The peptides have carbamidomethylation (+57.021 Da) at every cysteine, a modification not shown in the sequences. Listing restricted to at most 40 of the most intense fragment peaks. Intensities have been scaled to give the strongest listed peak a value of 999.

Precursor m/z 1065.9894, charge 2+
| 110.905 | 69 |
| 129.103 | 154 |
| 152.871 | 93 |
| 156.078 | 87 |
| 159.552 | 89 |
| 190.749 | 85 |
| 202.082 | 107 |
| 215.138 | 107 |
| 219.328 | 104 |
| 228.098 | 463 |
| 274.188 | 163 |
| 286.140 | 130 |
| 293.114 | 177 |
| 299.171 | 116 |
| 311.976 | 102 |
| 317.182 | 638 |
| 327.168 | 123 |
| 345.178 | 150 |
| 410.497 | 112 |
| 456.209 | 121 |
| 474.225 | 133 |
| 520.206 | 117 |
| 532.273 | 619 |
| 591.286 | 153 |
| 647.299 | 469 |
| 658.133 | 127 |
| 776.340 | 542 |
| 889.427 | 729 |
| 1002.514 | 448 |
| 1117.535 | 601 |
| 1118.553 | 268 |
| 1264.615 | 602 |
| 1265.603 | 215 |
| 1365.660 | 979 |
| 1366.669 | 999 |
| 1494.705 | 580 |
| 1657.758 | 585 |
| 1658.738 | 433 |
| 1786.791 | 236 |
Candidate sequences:
  STGVEYETFDILEDEEVR: 0.99
Theoretical neutral mass: 2129.9641 Da
From protein: Glutaredoxin-3 (GLRX3, O76003)
Location: 273-290
Protein's organism: Homo sapiens
Observed mass: 2129.964 Da
Residues whose order the peaks leave open: S1-V4, V17-R18
Fragment annotation:
- y11 13C, 1366.669
- y11, 1365.660
- y7, 889.427
- a4, 317.182
- y4, 532.273
- y10, 1264.615
- y9, 1117.535
- y13, 1657.758
- y12, 1494.705
- y6, 776.340
- y5, 647.299
- b3-H2O, 228.098
- y8, 1002.514
- y14, 1786.791
- int(EY), 293.114
- y2, 274.188
- b4, 345.178
- b5, 474.225
- int(GVE), 286.140
- b4-H2O, 327.168
- b5-H2O, 456.209

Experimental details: Species: Homo sapiens. Fragment ions were generated by HCD.